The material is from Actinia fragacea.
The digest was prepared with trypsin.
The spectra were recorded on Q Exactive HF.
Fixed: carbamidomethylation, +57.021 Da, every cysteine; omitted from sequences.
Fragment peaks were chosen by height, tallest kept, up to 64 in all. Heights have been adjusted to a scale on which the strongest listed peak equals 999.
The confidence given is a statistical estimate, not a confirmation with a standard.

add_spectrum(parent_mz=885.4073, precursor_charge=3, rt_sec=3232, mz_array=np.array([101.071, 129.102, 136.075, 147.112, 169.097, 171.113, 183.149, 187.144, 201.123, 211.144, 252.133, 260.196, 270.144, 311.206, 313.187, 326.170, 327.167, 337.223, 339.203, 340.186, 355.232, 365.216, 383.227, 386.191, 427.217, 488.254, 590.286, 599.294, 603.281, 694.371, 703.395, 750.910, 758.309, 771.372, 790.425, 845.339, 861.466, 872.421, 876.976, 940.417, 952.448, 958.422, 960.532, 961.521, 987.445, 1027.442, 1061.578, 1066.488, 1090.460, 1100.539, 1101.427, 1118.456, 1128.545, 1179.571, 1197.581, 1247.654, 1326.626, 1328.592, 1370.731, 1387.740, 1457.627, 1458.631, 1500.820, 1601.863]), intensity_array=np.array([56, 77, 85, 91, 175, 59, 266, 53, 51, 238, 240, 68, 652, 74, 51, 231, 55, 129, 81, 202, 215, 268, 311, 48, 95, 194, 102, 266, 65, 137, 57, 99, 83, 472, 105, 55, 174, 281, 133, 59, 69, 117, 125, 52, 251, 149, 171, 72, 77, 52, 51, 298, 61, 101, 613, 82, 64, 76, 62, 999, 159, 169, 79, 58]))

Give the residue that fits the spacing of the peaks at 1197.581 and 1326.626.
The gap comes to 129.045. The residue that fits is glutamate (E), residue mass 129.043.

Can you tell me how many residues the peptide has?
Residue count: 23.

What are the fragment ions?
[(488.254, "y4"), (603.281, "y5 +D"), (771.372, "y7 +PA"), (386.191, "y7 2+"), (872.421, "y8 +T"), (987.445, "y9 +D"), (1100.539, "y10 +L"), (1197.581, "y11 +P"), (599.294, "y11 2+"), (1326.626, "y12 +E"), (758.309, "b6"), (845.339, "b7 +S"), (958.422, "b8 +L"), (1118.456, "b9 +C"), (1328.592, "b11 +PL"), (1457.627, "b12 +E"), (1179.571, "y11-H2O"), (590.286, "y11-H2O 2+"), (940.417, "b8-H2O"), (1101.427, "b9-NH3"), (201.123, "a2"), (1090.460, "a9"), (252.133, "int TPA-H2O"), (270.144, "int TPA"), (326.170, "int PLD"), (340.186, "int PLE"), (427.217, "int PLDT"), (101.071, "immonium Q"), (136.075, "immonium Y"), (1458.631, "b12 iso1")]

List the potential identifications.
EVDNYHSLCPLEPLDTPADQGQR (99%)

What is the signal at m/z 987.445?
m/z 987.445, ion y9, the last 9 residues (DTPADQGQR), charge 1+.

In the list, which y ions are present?
y4, y5, y7, y8, y9, y10, y11 and y12.

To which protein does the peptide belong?
PAN2-PAN3 deadenylation complex subunit PAN3 (LOC116290611, A0A6P8HD12, Actinia tenebrosa), residues 273 to 295.

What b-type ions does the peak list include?
b6, b7, b8, b9, b11 and b12.